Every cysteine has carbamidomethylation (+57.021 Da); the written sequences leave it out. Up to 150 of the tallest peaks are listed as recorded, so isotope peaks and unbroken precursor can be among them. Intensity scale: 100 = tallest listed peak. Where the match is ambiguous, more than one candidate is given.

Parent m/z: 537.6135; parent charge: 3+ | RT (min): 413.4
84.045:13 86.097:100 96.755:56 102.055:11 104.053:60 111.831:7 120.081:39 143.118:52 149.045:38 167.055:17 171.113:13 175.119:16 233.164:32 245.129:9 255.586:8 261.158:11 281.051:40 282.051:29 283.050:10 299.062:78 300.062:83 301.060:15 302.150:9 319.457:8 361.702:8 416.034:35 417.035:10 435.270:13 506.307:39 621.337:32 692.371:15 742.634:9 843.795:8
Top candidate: GLMLFIDEADAFLR, 99%
Modifications: none
Elemental formula: C74H115N17O21S
Theoretical neutral mass: 1609.8174 Da
Precursor error: +0.8 ppm
Bonds covered: 7 of 13
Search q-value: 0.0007
Source protein: AAA+ ATPase domain-containing protein (TRIADDRAFT_26755, B3RZM6)
Protein positions: 402-415
Ion assignments: {"175.119": "y1+", "435.270": "y3+", "506.307": "y4+", "621.337": "y5+", "692.371": "y6+", "171.113": "b2+", "302.150": "b3+", "143.118": "a2+", "233.164": "internal-LF-CO", "245.129": "internal-LM", "261.158": "internal-LF", "84.045": "Imm-E-H2O", "86.097": "Imm-L/I", "102.055": "Imm-E", "104.053": "Imm-M", "120.081": "Imm-F"}

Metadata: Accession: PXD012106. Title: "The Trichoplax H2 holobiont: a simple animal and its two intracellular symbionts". Organism(s): Trichoplax sp. H2. The sample: material: whole animals. Proteins were proteolysed with trypsin. MS2 spectra: HCD, acquired on Q Exactive.